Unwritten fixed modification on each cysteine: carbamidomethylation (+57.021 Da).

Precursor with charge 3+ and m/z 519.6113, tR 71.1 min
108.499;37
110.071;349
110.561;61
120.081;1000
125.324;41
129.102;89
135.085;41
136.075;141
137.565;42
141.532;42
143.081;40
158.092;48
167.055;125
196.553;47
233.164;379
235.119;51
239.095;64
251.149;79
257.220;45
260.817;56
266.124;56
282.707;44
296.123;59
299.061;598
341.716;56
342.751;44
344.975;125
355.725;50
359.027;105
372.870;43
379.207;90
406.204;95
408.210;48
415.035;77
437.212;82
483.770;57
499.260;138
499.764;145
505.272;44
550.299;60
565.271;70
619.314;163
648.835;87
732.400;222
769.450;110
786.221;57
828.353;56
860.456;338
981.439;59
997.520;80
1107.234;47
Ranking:
* FLADIHQINVSGSR, 99%
Modified residues: none
Mass error: +0.9 ppm
Explained intensity: 56%
Bonds covered: 7 of 13
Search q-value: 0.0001
Protein match: NADH dehydrogenase [ubiquinone] 1 alpha subcomplex subunit 12 (NDUFA12, A0A0F6MX42)
Species: Sparus aurata
Measured neutral mass: 1555.812 Da
Order not shown by the fragments: F1-L2, A3-I5, S11-R14
Explained peaks:
- y4, 406.204
- y5, 505.272
- y6, 619.314
- y7, 732.400
- y8, 860.456
- y9, 997.520
- y9^2, 499.260
- y12^2, 648.835
- y1-17, 158.092
- a2, 233.164
- int(IH), 251.149
- int(HQ), 266.124
- int(IHQ), 379.207
- int(ADIH), 437.212
- Imm-H, 110.071
- Imm-F, 120.081
- y9^2 13C, 499.764

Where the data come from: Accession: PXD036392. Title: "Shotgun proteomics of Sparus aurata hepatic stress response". Sample source (organism): Sparus aurata. Experimental condition: material: liver; trial: net handling; time: 45 days. Digestion: trypsin. Spectrometer: Q Exactive.